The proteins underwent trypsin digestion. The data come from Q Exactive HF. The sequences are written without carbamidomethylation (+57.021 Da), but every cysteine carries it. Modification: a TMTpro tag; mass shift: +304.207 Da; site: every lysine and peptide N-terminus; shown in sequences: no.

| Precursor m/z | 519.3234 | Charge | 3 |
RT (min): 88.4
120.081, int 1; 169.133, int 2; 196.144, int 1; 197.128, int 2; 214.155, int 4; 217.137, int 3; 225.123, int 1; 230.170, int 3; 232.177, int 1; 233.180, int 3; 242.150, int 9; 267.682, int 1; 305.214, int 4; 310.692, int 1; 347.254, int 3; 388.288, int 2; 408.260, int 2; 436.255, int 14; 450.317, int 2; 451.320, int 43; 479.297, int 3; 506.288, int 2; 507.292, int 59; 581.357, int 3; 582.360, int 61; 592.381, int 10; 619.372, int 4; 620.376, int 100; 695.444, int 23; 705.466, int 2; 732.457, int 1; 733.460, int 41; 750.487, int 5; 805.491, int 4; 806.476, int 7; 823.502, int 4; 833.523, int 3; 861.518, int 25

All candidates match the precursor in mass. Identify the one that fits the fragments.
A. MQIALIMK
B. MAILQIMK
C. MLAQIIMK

MAILQIMK, listed as B. Matched b and y ions per candidate: 5 for A, 9 for B and 6 for C.

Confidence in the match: high
Explained peaks: 214.155 int. LQ-CO, 242.150 int. LQ, 305.214 intact tag, 408.260 a1, 436.255 b1, 451.320 y1, 479.297 a2, 507.292 b2, 582.360 y2, 592.381 a3, 620.376 b3, 695.444 y3, 705.466 a4, 733.460 b4, 805.491 y4-H2O, 806.476 y4-NH3, 823.502 y4, 833.523 a5, 861.518 b5